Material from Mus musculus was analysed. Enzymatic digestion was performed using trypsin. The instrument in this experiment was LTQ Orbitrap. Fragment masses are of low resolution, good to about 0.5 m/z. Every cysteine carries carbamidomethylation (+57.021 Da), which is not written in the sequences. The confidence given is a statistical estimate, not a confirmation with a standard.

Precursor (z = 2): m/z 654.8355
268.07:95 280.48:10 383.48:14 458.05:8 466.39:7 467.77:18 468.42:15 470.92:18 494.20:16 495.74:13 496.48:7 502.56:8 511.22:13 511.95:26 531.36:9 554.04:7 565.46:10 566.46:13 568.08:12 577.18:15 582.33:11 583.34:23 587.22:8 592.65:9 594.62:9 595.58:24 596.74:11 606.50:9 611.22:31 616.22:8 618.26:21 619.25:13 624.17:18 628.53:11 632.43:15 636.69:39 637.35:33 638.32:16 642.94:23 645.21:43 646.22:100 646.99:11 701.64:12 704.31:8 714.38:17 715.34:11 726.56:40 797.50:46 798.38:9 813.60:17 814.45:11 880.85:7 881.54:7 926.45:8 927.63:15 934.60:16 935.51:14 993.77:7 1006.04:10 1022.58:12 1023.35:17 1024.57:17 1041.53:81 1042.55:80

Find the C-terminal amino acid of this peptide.
Arginine (R).

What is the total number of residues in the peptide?
The peptide has 12 residues.

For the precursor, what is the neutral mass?
The m/z less the proton mass (1.00728), all multiplied by 2, is 1307.656 Da.

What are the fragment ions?
268.07  y2
383.48  y3
467.77  y8++
494.20  b5-H2O
496.48  y4
502.56  y9-H2O++
568.08  y10++
583.34  b6
595.58  y5
596.74  y5 M+1
611.22  y11++
646.22  parent-H2O++
714.38  b7
726.56  y6
797.50  y7
798.38  y7 M+1
813.60  b8
814.45  b8 M+1
926.45  b9
934.60  y8
1041.53  b10

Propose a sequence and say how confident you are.
SSLSHAMVIDSR(+6) (0.99)